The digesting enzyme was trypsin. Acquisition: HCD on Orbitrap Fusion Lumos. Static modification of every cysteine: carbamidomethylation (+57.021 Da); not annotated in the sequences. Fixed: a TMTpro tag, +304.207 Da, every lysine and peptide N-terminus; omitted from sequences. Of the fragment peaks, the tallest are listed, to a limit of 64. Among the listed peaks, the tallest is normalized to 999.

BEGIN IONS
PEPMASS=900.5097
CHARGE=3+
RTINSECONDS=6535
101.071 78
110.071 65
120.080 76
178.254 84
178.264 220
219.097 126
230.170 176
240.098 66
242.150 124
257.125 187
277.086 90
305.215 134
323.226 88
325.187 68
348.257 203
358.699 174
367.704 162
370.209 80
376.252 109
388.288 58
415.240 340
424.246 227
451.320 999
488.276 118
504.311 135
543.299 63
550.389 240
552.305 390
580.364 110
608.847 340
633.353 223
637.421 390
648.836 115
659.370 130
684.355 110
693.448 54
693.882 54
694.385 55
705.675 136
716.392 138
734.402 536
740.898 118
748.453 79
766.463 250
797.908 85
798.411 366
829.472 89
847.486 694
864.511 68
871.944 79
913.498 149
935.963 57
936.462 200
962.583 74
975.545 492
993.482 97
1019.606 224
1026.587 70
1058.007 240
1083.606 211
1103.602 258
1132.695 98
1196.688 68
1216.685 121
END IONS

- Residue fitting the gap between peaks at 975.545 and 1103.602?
  It works out to 128.057, which fits glutamine (Q) (residue mass 128.059).

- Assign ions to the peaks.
  101.071 -> Q immonium | 242.150 -> internal LQ | 257.125 -> internal QQ | 277.086 -> internal M[Oxidation]E | 305.215 -> intact tag | 348.257 -> a1 | 370.209 -> internal LQQ | 376.252 -> b1 | 451.320 -> y1 | 504.311 -> b2 | 550.389 -> y2 | 633.353 -> b3 | 637.421 -> y3 | 716.392 -> b4-H2O | 734.402 -> b4 | 748.453 -> y4-H2O | 766.463 -> y4 | 829.472 -> b5-H2O | 847.486 -> b5 | 913.498 -> y5 | 962.583 -> y6-CH4SO | 975.545 -> b6 | 1019.606 -> y7-CH4SO | 1026.587 -> y6 | 1083.606 -> y7 | 1103.602 -> b7 | 1132.695 -> y8-CH4SO | 1196.688 -> y8 | 1216.685 -> b8

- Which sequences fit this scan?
  1. AQETLQQLTSVLGLM[Oxidation]ESVK - 99%

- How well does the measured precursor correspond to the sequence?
  The calculated m/z comes out at 900.5097, for an error of 0.0 ppm.

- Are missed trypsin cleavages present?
  There are none.

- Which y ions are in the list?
  y1, y2, y3, y4, y5, y6, y7 and y8.